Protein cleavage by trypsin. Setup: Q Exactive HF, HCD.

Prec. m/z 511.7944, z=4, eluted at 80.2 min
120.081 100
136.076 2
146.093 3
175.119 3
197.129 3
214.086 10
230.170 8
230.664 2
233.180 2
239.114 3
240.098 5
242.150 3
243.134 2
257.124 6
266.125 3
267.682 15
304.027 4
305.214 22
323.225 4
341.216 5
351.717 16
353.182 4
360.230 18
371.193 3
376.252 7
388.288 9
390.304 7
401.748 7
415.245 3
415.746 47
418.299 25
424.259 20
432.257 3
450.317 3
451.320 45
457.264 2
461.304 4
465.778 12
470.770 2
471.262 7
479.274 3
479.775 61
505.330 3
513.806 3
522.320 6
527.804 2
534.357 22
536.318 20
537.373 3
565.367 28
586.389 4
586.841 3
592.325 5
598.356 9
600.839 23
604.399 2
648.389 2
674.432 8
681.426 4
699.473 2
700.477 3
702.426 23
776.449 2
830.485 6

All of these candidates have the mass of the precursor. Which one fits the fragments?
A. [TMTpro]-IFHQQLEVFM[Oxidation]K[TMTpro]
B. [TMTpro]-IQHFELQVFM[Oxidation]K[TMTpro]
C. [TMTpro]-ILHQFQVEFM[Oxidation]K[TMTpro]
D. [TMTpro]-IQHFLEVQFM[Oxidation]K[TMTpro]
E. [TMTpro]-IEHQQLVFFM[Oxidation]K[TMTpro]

A; [TMTpro]-IFHQQLEVFM[Oxidation]K[TMTpro].

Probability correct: 99%
Peaks accounted for:
m/z 451.320: y1 +K[TMTpro]
m/z 598.356: y2 +M[Oxidation]
m/z 418.299: b1 +[TMTpro]-I
m/z 565.367: b2 +F
m/z 702.426: b3 +H
m/z 351.717: b3++
m/z 830.485: b4 +Q
m/z 415.746: b4++
m/z 479.775: b5++ +Q
m/z 536.318: b6++ +L
m/z 600.839: b7++ +E
m/z 534.357: y2-CH4SO
m/z 681.426: y3-CH4SO
m/z 470.770: b5-H2O++
m/z 471.262: b5-NH3++
m/z 527.804: b6-NH3++
m/z 592.325: b7-NH3++
m/z 390.304: a1
m/z 537.373: a2
m/z 674.432: a3
m/z 242.150: internal QL
m/z 243.134: internal LE
m/z 257.124: internal QQ
m/z 266.125: internal HQ
m/z 353.182: internal QLE-H2O
m/z 371.193: internal QLE
m/z 120.081: Imm-F
m/z 305.214: cleaved tag